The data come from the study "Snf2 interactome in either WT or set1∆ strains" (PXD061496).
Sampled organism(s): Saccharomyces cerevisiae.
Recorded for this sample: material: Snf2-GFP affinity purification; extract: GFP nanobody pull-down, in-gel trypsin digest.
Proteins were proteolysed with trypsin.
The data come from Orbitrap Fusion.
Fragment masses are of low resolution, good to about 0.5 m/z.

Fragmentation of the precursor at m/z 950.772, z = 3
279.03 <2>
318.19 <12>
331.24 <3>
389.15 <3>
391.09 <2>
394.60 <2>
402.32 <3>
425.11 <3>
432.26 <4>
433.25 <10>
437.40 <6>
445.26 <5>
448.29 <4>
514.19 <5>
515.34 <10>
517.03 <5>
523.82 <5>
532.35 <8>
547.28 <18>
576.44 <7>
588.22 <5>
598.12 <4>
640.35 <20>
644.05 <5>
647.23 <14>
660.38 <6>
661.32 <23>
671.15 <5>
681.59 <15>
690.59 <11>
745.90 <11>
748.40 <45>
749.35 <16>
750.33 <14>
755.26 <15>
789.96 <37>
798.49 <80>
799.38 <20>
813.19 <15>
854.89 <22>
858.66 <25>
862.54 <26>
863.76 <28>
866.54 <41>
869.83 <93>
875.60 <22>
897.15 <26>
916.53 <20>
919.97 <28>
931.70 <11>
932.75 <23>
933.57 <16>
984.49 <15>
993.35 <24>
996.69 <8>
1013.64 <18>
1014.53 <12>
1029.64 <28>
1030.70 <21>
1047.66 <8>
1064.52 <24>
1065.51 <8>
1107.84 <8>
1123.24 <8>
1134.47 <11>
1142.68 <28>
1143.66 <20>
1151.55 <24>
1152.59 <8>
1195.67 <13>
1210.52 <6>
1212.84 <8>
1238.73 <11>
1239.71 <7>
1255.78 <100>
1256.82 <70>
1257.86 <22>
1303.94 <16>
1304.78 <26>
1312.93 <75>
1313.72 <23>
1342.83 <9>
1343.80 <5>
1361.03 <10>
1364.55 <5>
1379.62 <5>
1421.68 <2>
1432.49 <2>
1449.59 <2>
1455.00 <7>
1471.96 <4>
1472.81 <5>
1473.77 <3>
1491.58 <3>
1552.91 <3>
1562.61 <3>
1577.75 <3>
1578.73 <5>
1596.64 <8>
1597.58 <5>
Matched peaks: 318.19: y3; 433.25: y4; 547.28: y5; 661.32: y6; 331.24: y6^2+; 748.40: y7; 862.54: y8; 1064.52: y10; 1151.55: y11; 576.44: y11^2+; 1379.62: y13; 690.59: y13^2+; 755.26: y14^2+; 798.49: y15^2+; 854.89: y16^2+; 993.35: y18^2+; 1312.93: y24^2+; 437.40: b4; 866.54: b8; 1013.64: b9; 1142.68: b10; 1255.78: b11; 1342.83: b12; 1471.96: b13; 1134.47: y11-NH3; 745.90: y14-H2O^2+; 1577.75: y15-H2O; 996.69: b9-NH3; 1238.73: b11-NH3; 749.35: y7 isotope; 1014.53: b9 isotope; 1065.51: y10 isotope; 1143.66: b10 isotope; 1239.71: b11-NH3 isotope; 1256.82: b11 isotope
Potential peptides:
* ILPLSNEVFEISENNSDSNSNNN(deam)GNK, probability 75%
* ILPLSNEVFEISENNSDSNSNN(deam)NGNK, probability 20%
The doubt is over which residue is modified.
Measured neutral mass: 2849.294 Da